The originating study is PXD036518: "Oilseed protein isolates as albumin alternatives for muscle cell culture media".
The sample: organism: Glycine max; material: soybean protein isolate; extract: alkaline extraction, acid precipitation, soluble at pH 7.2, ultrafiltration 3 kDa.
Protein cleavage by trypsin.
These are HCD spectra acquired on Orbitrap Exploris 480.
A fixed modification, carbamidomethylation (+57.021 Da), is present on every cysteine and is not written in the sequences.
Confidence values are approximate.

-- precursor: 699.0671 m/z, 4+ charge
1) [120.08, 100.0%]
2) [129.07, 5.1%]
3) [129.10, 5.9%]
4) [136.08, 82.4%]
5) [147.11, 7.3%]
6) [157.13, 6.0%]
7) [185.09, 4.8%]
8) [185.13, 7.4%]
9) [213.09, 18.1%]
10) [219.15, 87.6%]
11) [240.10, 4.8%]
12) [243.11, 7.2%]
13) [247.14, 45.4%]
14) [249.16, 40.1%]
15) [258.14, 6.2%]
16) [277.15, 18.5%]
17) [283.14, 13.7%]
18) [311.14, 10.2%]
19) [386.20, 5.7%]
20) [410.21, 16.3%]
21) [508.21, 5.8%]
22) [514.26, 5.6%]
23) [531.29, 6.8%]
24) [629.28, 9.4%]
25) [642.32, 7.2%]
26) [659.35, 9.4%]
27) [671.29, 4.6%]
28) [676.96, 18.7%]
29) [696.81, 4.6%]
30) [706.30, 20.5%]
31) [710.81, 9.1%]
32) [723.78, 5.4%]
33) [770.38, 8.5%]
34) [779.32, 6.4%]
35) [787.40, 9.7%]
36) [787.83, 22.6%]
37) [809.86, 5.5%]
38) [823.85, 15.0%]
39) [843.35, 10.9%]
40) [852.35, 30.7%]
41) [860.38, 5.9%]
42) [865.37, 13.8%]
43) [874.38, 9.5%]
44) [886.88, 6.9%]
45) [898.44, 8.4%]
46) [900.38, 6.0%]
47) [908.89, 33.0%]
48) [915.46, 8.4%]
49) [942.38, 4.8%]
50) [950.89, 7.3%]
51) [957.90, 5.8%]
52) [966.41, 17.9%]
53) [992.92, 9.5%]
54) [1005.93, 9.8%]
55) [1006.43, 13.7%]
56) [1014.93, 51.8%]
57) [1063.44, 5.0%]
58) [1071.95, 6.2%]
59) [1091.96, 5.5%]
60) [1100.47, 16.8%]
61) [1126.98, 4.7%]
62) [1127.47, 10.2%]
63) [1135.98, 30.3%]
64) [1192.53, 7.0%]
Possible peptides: not identified
Observed mass: 2792.239 Da